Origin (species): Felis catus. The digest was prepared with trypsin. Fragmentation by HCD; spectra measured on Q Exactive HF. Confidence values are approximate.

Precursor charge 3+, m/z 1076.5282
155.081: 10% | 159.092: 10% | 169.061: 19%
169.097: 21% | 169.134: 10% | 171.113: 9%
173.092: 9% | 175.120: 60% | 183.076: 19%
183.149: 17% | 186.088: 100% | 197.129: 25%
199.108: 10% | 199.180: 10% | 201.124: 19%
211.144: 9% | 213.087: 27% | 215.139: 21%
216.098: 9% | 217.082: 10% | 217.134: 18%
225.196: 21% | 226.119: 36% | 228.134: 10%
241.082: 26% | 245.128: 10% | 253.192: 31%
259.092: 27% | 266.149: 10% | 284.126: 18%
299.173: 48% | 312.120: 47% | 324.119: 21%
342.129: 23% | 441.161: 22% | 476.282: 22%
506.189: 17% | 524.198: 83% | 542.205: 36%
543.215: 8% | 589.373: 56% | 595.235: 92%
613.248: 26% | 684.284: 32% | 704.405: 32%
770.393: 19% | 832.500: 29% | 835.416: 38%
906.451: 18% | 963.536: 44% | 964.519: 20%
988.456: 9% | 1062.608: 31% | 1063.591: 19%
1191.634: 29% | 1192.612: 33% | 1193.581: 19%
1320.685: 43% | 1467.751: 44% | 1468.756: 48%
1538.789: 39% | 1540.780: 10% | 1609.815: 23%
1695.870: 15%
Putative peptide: GQLFPFSLGSDFHVATFALTNAAPMTPSFR
Probability correct: 60%
Precursor neutral mass: 3226.563 Da
Matched peaks:
- 175.12: y1
- 835.42: y7
- 906.45: y8
- 1695.87: y16
- 186.09: b2
- 299.17: b3
- 245.13: y4-NH3^2
- 169.06: b2-NH3